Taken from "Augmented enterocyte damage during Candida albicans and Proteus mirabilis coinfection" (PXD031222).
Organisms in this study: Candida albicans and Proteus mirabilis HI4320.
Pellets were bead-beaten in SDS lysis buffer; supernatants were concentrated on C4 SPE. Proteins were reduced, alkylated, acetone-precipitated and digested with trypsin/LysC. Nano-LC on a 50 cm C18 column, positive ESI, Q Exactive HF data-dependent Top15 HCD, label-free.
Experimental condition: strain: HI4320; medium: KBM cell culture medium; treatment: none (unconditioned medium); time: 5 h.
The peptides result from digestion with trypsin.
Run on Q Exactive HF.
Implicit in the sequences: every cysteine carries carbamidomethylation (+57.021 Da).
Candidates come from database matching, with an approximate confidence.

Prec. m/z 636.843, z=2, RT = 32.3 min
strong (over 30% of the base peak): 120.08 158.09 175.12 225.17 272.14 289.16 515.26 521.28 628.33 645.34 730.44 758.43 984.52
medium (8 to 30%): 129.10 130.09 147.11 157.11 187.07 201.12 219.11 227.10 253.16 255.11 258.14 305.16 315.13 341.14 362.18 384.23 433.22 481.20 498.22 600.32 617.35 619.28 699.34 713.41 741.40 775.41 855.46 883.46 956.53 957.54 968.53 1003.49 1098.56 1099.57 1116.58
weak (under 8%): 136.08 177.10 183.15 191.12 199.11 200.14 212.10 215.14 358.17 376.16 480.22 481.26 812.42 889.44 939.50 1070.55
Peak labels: 120.08 imm(F), 157.11 y1-H2O, 158.09 y1-NH3, 175.12 y1, 199.11 int PE-CO, 227.10 int PE, 253.16 b2-NH3, 272.14 y2-NH3, 289.16 y2, 341.14 int PEN, 376.16 int NNF, 384.23 b3, 481.26 b4-NH3, 515.26 y4, 617.35 a5, 628.33 parent-NH3++, 645.34 b5, 730.44 a6, 741.40 b6-NH3, 758.43 b6, 775.41 y6, 956.53 a8, 984.52 b8, 1003.49 y8, 1098.56 b9, 1099.57 b9 iso1, 1116.58 y9
Peptide: RINNFIPENR (prob. 99%)
Modifications: none | Bond coverage: 8 of 9 | Source protein: Lipoprotein (PMIP18, B1VJ51) | Organism: Proteus mirabilis